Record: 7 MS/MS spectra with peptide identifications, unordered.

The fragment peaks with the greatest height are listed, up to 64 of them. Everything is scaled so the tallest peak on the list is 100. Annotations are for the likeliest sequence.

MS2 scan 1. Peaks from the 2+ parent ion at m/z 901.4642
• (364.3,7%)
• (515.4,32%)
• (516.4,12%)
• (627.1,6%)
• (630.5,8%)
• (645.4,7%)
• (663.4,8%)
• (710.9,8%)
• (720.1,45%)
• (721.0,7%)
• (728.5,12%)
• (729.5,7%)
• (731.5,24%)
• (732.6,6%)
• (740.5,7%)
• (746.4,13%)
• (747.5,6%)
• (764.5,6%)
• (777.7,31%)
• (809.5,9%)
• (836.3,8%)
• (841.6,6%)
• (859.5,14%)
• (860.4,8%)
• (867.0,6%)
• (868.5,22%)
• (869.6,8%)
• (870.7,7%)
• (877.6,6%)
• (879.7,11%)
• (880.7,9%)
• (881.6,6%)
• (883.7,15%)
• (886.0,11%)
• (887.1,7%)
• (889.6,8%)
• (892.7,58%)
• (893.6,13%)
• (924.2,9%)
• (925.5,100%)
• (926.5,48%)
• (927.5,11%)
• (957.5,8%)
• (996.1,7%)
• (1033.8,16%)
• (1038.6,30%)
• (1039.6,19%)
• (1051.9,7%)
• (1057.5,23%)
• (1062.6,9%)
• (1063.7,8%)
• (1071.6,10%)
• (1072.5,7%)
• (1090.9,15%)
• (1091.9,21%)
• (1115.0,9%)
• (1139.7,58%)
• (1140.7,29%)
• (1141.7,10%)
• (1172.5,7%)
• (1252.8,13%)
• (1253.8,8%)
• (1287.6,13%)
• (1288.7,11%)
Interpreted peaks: 515.4 is y5, 630.5 is y6 +D, 731.5 is y7 +T, 868.5 is y8 +H, 925.5 is y9 +G, 1038.6 is y10 +I, 1139.7 is y11 +T, 1252.8 is y12 +L, 627.1 is y12(2+), 720.1 is y13(2+) +W, 777.7 is y14(2+) +D, 364.3 is b3 +TFD, 663.4 is b5 +WL, 764.5 is b6 +T, 877.6 is b7 +I, 1071.6 is b9 +GH, 1172.5 is b10 +T, 1287.6 is b11 +D, 645.4 is b5-18, 746.4 is b6-18, 859.5 is b7-18, 892.7 is p-18(2+), 516.4 is y5 isotope, 732.6 is y7 isotope, 747.5 is b6-18 isotope, 860.4 is b7-18 isotope, 869.6 is y8 isotope, 926.5 is y9 isotope, 1039.6 is y10 isotope, 1072.5 is b9 isotope, 1140.7 is y11 isotope, 1253.8 is y12 isotope, 1288.7 is b11 isotope
Matches:
1. TFDWLTIGHTDGILGR (near certain, 99%)
Calculated monoisotopic mass: 1800.9159 Da; Precursor mass error: -1.1 ppm; Matched intensity: 69%; Precursor neutral mass: 1800.914 Da

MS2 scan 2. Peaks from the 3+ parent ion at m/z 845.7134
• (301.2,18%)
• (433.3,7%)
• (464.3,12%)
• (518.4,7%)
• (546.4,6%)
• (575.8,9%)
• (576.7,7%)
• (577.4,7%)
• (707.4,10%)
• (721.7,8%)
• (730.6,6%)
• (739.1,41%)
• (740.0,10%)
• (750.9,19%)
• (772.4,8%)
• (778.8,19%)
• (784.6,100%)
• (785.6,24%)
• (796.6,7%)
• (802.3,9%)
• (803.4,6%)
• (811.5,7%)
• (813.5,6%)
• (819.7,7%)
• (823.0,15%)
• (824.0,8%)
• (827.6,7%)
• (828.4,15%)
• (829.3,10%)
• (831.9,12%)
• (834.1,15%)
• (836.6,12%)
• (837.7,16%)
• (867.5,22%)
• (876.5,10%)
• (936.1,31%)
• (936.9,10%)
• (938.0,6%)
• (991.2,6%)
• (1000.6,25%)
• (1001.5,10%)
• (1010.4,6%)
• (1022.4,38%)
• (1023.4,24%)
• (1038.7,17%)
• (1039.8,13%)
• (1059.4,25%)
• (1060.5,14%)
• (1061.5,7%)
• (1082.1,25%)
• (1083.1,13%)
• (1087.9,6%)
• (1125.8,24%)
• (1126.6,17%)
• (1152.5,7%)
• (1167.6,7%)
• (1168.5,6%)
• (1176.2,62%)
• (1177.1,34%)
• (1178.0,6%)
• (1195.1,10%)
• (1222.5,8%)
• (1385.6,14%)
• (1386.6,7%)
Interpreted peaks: 707.4 is y7, 836.6 is y8 +E, 1022.4 is y10 +GE, 575.8 is y11(2+) +K, 739.1 is y13(2+) +YY, 796.6 is y14(2+) +D, 831.9 is y15(2+) +A, 867.5 is y16(2+) +A, 936.1 is y17(2+) +H, 1000.6 is y18(2+) +E, 1082.1 is y19(2+) +Y, 721.7 is y19(3+), 1125.8 is y20(2+) +S, 750.9 is y20(3+), 1176.2 is y21(2+) +T, 784.6 is y21(3+), 802.3 is b7, 1059.4 is b10 +AAD, 1222.5 is b11 +Y, 1385.6 is b12 +Y, 1195.1 is b22(2+), 823.0 is y15-18(2+), 803.4 is b7 isotope, 1023.4 is y10 isotope, 1060.5 is b10 isotope, 1386.6 is b12 isotope
Matches:
1. AITSYEHAADYYKGEESNSSANK (near certain, 99%)
Calculated monoisotopic mass: 2534.1197 Da; Precursor mass error: -0.5 ppm; Matched intensity: 59%; Precursor neutral mass: 2534.118 Da

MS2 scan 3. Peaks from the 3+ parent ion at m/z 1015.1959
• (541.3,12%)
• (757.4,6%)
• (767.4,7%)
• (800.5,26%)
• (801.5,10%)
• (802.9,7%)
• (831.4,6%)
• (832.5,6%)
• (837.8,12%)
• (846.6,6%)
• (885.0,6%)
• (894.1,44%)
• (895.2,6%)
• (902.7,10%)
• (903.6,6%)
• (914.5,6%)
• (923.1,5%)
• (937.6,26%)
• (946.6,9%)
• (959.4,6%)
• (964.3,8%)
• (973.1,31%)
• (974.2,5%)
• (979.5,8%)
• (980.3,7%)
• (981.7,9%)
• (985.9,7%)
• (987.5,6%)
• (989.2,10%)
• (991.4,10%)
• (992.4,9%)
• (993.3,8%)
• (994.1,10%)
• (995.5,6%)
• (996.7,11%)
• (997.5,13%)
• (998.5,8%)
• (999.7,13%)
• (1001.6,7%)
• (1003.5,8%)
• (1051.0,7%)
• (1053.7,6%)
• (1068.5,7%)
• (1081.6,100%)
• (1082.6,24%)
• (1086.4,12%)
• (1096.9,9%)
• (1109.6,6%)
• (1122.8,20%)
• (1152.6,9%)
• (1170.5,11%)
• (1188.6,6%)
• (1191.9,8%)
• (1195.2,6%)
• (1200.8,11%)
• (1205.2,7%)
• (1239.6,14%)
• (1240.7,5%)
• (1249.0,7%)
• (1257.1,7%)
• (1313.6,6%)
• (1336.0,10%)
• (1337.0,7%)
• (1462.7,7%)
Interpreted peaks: 800.5 is y8, 1081.6 is y11 +PAL, 541.3 is y11(2+), 1152.6 is y12 +A, 1239.6 is y13 +S, 979.5 is y20(2+), 1200.8 is y24(2+), 757.4 is b6, 1086.4 is b9 +DTI, 1462.7 is b12 +NYV, 802.9 is b14(2+) +AA, 846.6 is b15(2+) +S, 902.7 is b16(2+) +L, 946.6 is b17(2+) +S, 1122.8 is b21(2+), 1068.5 is b9-18, 894.1 is b16-18(2+), 937.6 is b17-18(2+), 973.1 is b18-18(2+), 801.5 is y8 isotope, 1082.6 is y11 isotope, 1240.7 is y13 isotope
Matches:
1. ELQSWIDTINYVAASLSAPALPNAVGSQK (very likely, 90%)
Calculated monoisotopic mass: 3042.5662 Da; Precursor mass error: -0.1 ppm; Matched intensity: 56%; Precursor neutral mass: 3042.566 Da

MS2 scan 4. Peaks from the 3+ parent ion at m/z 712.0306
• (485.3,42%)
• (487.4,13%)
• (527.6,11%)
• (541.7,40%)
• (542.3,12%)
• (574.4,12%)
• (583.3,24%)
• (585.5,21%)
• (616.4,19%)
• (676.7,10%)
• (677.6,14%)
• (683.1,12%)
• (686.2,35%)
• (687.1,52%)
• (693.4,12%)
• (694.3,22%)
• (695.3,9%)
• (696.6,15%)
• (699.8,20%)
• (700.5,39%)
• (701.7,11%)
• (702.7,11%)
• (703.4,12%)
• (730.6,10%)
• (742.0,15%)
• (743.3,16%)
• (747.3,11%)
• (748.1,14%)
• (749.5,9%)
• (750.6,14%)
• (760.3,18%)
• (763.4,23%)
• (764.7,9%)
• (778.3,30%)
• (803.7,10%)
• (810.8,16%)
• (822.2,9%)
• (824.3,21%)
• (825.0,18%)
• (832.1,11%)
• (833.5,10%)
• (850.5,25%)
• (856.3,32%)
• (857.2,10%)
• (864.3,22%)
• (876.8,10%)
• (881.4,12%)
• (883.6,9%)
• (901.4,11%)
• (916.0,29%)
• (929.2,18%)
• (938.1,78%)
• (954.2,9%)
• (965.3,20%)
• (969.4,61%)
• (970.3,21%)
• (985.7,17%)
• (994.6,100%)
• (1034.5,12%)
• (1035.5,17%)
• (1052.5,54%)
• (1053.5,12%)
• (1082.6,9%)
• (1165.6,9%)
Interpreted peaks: 487.4 is y4, 616.4 is y5 +E, 763.4 is y6 +F, 850.5 is y7 +S, 965.3 is y8 +D, 1052.5 is y9 +S, 1165.6 is y10 +L, 583.3 is y10(2+), 833.5 is y15(2+), 856.3 is b8, 969.4 is b9 +L, 485.3 is b9(2+), 1082.6 is b10 +L, 541.7 is b10(2+), 585.5 is b11(2+) +S, 686.2 is b13(2+) +DS, 824.3 is b15(2+) +FE, 881.4 is b16(2+) +N, 938.1 is b17(2+) +I, 994.6 is b18(2+) +L, 857.2 is b8 isotope, 970.3 is b9 isotope, 1053.5 is y9 isotope
Matches:
1. HLFASADNLLSDSFENILK (near certain, 99%)
Calculated monoisotopic mass: 2133.0742 Da; Precursor mass error: -2.0 ppm; Matched intensity: 52%; From protein: Novel STAND NTPase 3 domain-containing protein (CGI_10026128, K1QTJ2); Precursor neutral mass: 2133.070 Da

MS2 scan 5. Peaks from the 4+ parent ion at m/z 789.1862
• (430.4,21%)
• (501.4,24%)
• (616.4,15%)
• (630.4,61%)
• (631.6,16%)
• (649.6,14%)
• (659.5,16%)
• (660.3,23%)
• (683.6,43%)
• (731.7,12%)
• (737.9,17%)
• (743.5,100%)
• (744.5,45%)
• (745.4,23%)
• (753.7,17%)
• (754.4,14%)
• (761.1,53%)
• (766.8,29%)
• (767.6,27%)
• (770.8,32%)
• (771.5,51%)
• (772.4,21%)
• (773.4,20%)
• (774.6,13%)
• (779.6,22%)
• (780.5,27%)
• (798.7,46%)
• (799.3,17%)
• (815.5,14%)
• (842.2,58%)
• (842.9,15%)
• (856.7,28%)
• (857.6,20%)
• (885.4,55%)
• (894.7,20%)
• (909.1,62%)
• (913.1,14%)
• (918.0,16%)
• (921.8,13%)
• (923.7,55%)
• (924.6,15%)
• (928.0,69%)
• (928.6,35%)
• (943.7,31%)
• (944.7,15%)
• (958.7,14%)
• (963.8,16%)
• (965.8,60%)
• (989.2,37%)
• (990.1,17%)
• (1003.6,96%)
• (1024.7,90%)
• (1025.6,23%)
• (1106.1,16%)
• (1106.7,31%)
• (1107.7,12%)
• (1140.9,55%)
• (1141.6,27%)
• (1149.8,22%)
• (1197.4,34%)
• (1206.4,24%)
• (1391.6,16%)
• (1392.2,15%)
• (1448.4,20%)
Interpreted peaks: 430.4 is y4, 501.4 is y5 +A, 630.4 is y6 +E, 743.5 is y7 +I, 856.7 is y8 +L, 943.7 is y9 +S, 1106.7 is y10 +Y, 923.7 is b16(2+), 989.2 is b17(2+) +M, 1024.7 is b18(2+) +A, 683.6 is b18(3+), 1106.1 is b19(2+) +Y, 1149.8 is b20(2+) +S, 1206.4 is b21(2+) +L, 842.2 is b22(3+) +I, 885.4 is b23(3+) +E, 909.1 is b24(3+) +A, 1391.6 is b25(2+) +G, 928.0 is b25(3+), 965.8 is b26(3+) +L, 1003.6 is b27(3+) +I, 1197.4 is b21-18(2+), 631.6 is y6 isotope, 744.5 is y7 isotope, 857.6 is y8 isotope, 944.7 is y9 isotope, 1107.7 is y10 isotope
Matches:
1. DVLQITPHEIKDTLIEMAYSLIEAGLIK (very likely, 90%)
Calculated monoisotopic mass: 3152.7043 Da; Precursor mass error: +3.6 ppm; Matched intensity: 58%; Precursor neutral mass: 3152.716 Da

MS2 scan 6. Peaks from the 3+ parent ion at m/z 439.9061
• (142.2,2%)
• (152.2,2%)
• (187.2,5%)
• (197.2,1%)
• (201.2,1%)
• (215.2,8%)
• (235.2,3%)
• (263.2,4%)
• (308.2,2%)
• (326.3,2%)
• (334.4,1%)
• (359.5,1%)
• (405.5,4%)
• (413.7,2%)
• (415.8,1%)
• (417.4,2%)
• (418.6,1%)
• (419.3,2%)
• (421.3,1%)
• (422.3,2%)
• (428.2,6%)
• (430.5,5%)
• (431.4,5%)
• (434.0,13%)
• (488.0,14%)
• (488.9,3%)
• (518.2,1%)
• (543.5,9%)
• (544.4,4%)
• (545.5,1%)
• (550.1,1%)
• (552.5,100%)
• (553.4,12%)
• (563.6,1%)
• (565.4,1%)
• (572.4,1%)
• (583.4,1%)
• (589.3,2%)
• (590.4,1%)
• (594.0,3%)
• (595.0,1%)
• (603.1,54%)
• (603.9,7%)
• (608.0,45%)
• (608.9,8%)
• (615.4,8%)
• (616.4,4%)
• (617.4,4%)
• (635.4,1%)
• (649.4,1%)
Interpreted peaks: 589.3 is y5, 488.0 is y9(2+), 552.5 is y10(2+) +E, 603.1 is y11(2+) +T, 215.2 is b2 +LT, 543.5 is y10-18(2+), 187.2 is a2, 434.0 is p-18(3+), 590.4 is y5 isotope
Matches:
1. LTESGIKGDLER (near certain, 99%)
Calculated monoisotopic mass: 1316.6936 Da; Precursor mass error: +2.2 ppm; Matched intensity: 57%; Precursor neutral mass: 1316.696 Da

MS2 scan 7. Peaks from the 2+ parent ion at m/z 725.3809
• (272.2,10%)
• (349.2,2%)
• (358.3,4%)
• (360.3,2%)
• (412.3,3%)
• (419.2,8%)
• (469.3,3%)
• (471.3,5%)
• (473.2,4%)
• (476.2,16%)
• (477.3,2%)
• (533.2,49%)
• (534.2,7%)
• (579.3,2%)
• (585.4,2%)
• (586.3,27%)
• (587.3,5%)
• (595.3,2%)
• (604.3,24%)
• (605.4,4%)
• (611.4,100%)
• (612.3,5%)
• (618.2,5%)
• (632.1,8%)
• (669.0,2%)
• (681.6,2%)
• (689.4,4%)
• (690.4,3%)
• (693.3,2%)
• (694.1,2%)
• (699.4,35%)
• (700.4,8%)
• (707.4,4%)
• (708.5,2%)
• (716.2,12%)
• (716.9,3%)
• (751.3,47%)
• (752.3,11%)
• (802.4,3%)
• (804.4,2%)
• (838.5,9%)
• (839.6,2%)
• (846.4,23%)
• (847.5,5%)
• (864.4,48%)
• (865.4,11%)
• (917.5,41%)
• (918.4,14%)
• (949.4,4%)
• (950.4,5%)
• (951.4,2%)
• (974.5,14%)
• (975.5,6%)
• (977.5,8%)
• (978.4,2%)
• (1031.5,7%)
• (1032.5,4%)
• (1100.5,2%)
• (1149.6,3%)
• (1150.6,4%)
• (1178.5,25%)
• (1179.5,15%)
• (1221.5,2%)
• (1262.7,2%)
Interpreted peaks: 272.2 is y2 +PR, 419.2 is y3 +M(ox), 476.2 is y4 +G, 533.2 is y5 +G, 604.3 is y6 +A, 751.3 is y7 +F, 864.4 is y8 +I, 977.5 is y9 +I, 611.4 is y11(2+) +PF, 669.0 is y12(2+) +D, 473.2 is b4, 586.3 is b5 +I, 699.4 is b6 +I, 846.4 is b7 +F, 917.5 is b8 +A, 974.5 is b9 +G, 1031.5 is b10 +G, 1178.5 is b11 +M(ox), 1150.6 is a11, 716.2 is p-18(2+), 477.3 is y4 isotope, 534.2 is y5 isotope, 605.4 is y6 isotope, 700.4 is b6 isotope, 752.3 is y7 isotope, 865.4 is y8 isotope, 918.4 is b8 isotope, 975.5 is b9 isotope, 978.4 is y9 isotope, 1032.5 is b10 isotope, 1179.5 is b11 isotope
Matches:
1. LDPFIIFAGGM(ox)PR (near certain, 99%)
Calculated monoisotopic mass: 1448.7486 Da; Precursor mass error: -0.9 ppm; Matched intensity: 84%; Precursor neutral mass: 1448.747 Da

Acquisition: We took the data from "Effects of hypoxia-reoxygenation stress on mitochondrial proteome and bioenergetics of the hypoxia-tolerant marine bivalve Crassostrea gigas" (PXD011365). The sample is from Magallana gigas. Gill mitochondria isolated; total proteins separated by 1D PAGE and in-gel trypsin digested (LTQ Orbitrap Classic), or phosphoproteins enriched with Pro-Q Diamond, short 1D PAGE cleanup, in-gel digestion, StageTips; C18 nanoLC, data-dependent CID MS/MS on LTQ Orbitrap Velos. Peptides were generated by digestion with trypsin. MS2 resolution: low (0.5 m/z tolerance).